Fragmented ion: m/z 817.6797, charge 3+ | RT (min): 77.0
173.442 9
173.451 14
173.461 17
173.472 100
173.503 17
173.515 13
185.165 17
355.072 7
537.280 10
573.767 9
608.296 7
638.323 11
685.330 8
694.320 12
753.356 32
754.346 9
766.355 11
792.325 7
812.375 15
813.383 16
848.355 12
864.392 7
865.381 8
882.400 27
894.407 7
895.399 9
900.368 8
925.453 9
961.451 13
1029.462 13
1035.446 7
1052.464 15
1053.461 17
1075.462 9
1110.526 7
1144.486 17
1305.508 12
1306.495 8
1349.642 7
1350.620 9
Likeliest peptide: YGM[Oxidation]HTLEINAC[Carboxymethyl]DFEDTAQYR
Estimated confidence: 0.90
Calculated mass: 2450.0155 Da; Mass error: +0.7 ppm; Explained intensity: 30%; Cleavages seen: 9 of 19; Precursor neutral mass: 2450.017 Da
Annotation:
y6 753.356
y7 882.400
y9 1144.486
b8 961.451
y8 1029.462
y10 1305.508
b7 848.355
y5 638.323
y4 537.280
b10 2+ 573.767
y7-NH3 865.381
y7-H2O 864.392

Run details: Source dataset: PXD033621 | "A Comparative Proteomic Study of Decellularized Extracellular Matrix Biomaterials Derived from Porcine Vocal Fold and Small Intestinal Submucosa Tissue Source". In terms of species, the sample is from Sus scrofa. Sample conditions: material: vocal fold; treatment: decellularized. The proteins were cleaved with trypsin. Which instrument? Orbitrap Fusion.